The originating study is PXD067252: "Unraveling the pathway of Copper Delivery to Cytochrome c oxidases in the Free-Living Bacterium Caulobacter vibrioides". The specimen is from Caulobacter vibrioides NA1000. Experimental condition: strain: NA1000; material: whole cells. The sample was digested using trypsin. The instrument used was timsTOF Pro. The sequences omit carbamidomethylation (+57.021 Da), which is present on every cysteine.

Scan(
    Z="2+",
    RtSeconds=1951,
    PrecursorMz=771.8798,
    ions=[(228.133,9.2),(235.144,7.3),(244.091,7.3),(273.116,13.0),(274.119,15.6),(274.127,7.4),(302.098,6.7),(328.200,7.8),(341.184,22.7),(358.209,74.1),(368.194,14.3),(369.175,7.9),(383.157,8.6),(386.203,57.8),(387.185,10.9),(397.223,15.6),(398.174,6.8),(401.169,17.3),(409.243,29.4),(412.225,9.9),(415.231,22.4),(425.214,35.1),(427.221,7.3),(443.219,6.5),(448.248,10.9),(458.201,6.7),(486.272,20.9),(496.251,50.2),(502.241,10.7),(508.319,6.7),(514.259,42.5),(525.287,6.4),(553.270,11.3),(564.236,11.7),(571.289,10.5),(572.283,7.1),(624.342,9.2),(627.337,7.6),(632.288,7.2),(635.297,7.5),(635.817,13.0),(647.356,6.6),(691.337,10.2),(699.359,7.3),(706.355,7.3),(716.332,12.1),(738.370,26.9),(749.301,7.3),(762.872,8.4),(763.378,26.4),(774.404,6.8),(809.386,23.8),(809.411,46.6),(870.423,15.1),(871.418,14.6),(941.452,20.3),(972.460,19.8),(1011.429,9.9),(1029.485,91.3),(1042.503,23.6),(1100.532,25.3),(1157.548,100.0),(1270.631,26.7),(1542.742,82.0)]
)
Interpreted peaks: y11 (1157.548), y9 (1029.485), p (1542.742), a5 (358.209), b5 (386.203), b7-H2O (496.251), y7 (809.411), b7 (514.259), b6-H2O (425.214), y3 (409.243), y6 (738.370), y12 (1270.631), y10 (1100.532), a6 (415.231), y8 (972.460), internal ADDV (401.169), b5-H2O (368.194), y12++ (635.817), b4 (273.116), b9-H2O (716.332), b8-H2O (553.270), b8 (571.289), y14-NH3++ (691.337), internal GLG (228.133), p-H2O++ (762.872), internal ADD (302.098), y4 (508.319), b6 (443.219)
Leading candidate: SGAGLGAGYADDVYVK (near certain, 99%)
Molecular formula: C68H103N17O24 | Calculated mass: 1541.7362 Da | Error: +5.7 ppm | Matched intensity: 68% | Bonds covered: 9 of 15 | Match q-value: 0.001 | Source protein: Alanine dehydrogenase (CCNA_03689, A0A0H3CC84) | Residues: 37-52 | Termini: one end was not made by the enzyme | Order taken from the database: S1-G4, Y14-K16